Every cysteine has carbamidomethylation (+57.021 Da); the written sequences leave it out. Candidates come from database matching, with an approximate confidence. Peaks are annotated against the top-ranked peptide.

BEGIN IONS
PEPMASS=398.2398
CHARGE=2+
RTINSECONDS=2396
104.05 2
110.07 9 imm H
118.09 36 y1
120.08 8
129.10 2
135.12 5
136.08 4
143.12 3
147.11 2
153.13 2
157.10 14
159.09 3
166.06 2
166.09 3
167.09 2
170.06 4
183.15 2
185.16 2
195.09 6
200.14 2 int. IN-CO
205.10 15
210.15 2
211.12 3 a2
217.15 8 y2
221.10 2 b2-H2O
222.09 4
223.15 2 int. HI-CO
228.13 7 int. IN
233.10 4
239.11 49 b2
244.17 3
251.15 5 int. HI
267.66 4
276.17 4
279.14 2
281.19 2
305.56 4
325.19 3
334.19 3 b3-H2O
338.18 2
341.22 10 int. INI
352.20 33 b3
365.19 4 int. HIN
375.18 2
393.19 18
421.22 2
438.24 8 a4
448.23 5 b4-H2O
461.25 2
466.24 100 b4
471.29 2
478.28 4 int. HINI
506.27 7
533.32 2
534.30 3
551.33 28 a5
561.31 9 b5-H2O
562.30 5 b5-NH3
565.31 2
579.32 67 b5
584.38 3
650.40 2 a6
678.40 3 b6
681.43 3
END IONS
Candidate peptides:
* THINIVV [fairly high, 95%]
Calculated monoisotopic mass: 794.4650 Da | Precursor mass error: +0.0 ppm | Matched intensity: 72% | Bonds covered: 5 of 6 | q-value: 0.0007 | Observed mass: 794.465 Da | Specificity: one end was not made by the enzyme | Order taken from the database: T1-H2

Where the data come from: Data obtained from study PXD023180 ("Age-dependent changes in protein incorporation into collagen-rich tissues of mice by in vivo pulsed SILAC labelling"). Species sampled: Mus musculus. Sample conditions: treatment: pulsed SILAC heavy lysine diet. For digestion, trypsin was used. Precursors were fragmented using HCD.